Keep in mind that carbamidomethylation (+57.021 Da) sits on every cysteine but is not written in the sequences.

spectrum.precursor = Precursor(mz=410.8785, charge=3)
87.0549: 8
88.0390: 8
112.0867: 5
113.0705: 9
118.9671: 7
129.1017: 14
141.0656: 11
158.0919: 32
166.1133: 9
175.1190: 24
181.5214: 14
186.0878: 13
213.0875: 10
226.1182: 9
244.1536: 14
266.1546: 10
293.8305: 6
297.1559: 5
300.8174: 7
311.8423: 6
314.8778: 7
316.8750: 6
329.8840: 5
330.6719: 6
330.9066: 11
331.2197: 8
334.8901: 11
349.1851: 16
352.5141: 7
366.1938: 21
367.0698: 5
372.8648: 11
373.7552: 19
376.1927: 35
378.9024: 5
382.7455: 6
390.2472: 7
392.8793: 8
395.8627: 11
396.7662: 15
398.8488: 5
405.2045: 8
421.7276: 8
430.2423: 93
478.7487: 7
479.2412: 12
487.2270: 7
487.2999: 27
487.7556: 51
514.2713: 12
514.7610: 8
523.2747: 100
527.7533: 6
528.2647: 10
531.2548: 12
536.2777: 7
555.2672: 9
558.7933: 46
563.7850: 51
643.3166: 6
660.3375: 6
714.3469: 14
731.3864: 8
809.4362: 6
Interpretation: NAADKAEAERR (confidence 99%)
Molecular formula: C48H83N19O19; Mass error: +2.0 ppm; Protein match: GAP45 (TGME49_223940, S8GEQ1); Position in protein: 48-58; Precursor neutral mass: 1229.614 Da; Residues whose order the peaks leave open: A8-E9
What each peak is:
ion	m/z
y9++	523.2747
y7++	430.2423
y8++	487.7556
y10++	558.7933
a2	158.0919
y1	175.1190
y6++	366.1938
y9+++	349.1851
y6-NH3	714.3469
b2	186.0878
y8-NH3++	479.2412
y4-NH3	514.2713
y10+++	372.8648
y4++	266.1546
y2++	166.1133
precursor-NH3+++	405.2045
y9-NH3++	514.7610
immonium D	88.0390
y7-NH3++	421.7276
y6	731.3864
y2	331.2197
a1	87.0549
y8-H2O++	478.7487
y5	660.3375
y5-NH3	643.3166
y5++	330.6719
immonium R-NH3	112.0867

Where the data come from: Species: Toxoplasma gondii ME49. Sample conditions: strain: ME49; extract: in-gel tryptic digest. The sample was digested using trypsin. Instrument | Orbitrap Eclipse.